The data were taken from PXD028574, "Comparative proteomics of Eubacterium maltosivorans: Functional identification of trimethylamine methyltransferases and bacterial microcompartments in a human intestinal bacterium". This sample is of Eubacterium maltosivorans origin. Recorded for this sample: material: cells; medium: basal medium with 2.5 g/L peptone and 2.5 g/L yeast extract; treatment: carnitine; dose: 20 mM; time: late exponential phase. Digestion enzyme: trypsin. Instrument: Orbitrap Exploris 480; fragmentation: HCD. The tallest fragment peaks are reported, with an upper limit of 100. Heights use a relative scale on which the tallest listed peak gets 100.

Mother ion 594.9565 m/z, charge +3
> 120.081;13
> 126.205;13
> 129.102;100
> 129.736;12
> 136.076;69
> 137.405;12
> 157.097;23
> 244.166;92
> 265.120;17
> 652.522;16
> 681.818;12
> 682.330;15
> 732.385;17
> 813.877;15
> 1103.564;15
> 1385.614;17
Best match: GVYTMQFSHYEPVPK (prob. 0.90)
Mods: none
Chemical formula: C83H119N19O23S
Theoretical neutral mass: 1781.8447 Da
Bond coverage: 5 of 14
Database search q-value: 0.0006
Protein: Elongation factor G (fusA, A0A4P9C8N5)
Location: 665-679
Species: Eubacterium maltosivorans
Observed mass: 1781.848 Da
Order taken from the database: G1-V2, Y3-T4, M5-Q6, F7-H9, Y10-V13, P14-K15
Fragment assignments: 244.17 -> y2 | 732.39 -> y6 | 1103.56 -> y9 | 681.82 -> y11 2+ | 813.88 -> y13 2+ | 157.10 -> b2 | 129.10 -> a2 | 120.08 -> imm. F | 136.08 -> imm. Y